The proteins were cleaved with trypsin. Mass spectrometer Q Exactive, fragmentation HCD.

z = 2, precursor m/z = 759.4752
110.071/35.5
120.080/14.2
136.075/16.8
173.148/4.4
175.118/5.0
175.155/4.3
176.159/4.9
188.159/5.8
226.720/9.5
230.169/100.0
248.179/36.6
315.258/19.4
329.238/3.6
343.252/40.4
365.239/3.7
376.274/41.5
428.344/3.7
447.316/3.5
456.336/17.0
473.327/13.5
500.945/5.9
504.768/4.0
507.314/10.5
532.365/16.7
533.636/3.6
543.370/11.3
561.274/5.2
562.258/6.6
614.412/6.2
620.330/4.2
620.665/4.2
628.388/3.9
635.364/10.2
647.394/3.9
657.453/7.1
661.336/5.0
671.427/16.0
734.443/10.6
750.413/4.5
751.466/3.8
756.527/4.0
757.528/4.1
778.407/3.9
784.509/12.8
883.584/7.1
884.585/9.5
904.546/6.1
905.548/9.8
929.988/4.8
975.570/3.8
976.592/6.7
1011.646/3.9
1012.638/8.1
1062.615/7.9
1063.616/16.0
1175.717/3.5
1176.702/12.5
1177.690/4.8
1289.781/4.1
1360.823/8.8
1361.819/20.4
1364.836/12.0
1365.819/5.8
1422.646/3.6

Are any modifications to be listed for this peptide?
Yes, the peptide is modified: a TMT 6/10/11-plex tag on the N-terminus and a TMT 6/10/11-plex tag on K10.

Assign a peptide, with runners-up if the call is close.
(tmt)-LISAGIVQMK(tmt) - 0.99

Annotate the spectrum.
whole tag: 230.169
a1: 315.258
b1: 343.252
y1: 376.274
a2: 428.344
b2: 456.336
y2: 507.314
b3: 543.370
b4: 614.412
y3: 635.364
b5: 671.427
y4: 734.443
b6: 784.509
b7: 883.584
y6: 904.546
y7: 975.570
b8: 1011.646
y8: 1062.615

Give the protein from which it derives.
Hsp70-Hsp90 organizing protein 1 (HOP1, Q9LNB6), residues 563 to 572 (not unique: other genes encoding it, 1).